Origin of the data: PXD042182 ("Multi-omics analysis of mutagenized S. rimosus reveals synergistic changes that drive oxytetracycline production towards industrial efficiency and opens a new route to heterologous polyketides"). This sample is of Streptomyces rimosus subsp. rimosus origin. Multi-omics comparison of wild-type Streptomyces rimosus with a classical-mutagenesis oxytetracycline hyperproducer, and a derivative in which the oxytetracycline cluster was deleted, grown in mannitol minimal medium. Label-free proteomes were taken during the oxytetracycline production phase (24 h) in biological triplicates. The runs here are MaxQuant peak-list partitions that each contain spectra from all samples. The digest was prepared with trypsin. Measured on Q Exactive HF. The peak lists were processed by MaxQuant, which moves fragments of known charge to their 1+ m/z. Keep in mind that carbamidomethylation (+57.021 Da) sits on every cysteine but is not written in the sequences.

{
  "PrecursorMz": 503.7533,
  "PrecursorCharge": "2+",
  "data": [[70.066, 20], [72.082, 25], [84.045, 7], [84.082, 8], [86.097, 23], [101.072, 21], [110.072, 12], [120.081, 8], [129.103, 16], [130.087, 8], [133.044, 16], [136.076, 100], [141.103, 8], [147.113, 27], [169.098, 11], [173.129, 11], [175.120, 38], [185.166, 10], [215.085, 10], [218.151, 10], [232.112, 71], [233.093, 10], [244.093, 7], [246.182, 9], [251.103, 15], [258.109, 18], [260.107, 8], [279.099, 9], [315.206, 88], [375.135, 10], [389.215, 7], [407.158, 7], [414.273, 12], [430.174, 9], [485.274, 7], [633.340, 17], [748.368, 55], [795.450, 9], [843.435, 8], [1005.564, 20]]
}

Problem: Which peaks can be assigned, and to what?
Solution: 70.066 P immonium, 72.082 V immonium, 84.045 Q-NH3 immonium, 84.082 K-NH3 immonium, 101.072 Q immonium, 129.103 y1-H2O, 130.087 y1-NH3, 136.076 Y immonium, 141.103 PA-CO internal, 147.113 y1, 169.098 PA internal, 218.151 y2, 244.093 DQ internal, 251.103 a2, 279.099 b2, 315.206 y3, 407.158 b3, 414.273 y4, 430.174 DQW internal, 843.435 y7

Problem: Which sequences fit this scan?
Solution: {"YDQWVPAK": "firm, 99%"}